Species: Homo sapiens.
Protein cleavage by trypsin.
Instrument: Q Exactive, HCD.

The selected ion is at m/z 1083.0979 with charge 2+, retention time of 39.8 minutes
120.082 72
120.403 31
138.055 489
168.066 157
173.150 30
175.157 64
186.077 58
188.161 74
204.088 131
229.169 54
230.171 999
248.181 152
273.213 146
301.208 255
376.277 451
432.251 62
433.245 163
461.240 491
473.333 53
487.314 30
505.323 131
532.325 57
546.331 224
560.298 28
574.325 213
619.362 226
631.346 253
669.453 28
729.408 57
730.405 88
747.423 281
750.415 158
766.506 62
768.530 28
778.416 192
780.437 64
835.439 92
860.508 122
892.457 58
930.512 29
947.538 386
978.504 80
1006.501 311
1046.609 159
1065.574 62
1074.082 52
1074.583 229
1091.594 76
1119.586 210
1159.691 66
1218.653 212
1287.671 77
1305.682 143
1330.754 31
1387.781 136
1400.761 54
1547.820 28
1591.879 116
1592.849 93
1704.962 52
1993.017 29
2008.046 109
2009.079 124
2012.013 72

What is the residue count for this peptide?
16 residues in total.

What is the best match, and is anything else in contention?
[+229.1629]-AC[+57.0215]IGFGGNLVSIQNEK[+229.1629] 99%

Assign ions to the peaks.
120.082 -> Imm-F, 230.171 -> intact tag, 273.213 -> a1, 301.208 -> b1, 376.277 -> y1, 433.245 -> a2, 461.240 -> b2, 487.314 -> y2-H2O, 505.323 -> y2, 546.331 -> a3, 574.325 -> b3, 619.362 -> y3, 631.346 -> b4, 729.408 -> y4-H2O, 747.423 -> y4, 750.415 -> a5, 778.416 -> b5, 835.439 -> b6, 860.508 -> y5, 892.457 -> b7, 930.512 -> y6-NH3, 947.538 -> y6, 978.504 -> a8, 1006.501 -> b8, 1046.609 -> y7, 1074.082 -> prec-H2O^2, 1074.583 -> prec-NH3^2, 1091.594 -> a9, 1119.586 -> b9, 1159.691 -> y8, 1218.653 -> b10, 1287.671 -> b11-H2O, 1305.682 -> b11, 1330.754 -> y10, 1387.781 -> y11, 1400.761 -> b12-H2O, 1591.879 -> y13, 1704.962 -> y14

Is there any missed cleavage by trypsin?
No missed cleavages.

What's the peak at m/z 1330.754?
That peak, m/z 1330.754, is y10: the last 10 residues (GNLVSIQNEK), charge 1+.

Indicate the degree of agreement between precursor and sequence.
The deviation from the calculated m/z of 1083.0931 is +4.4 ppm.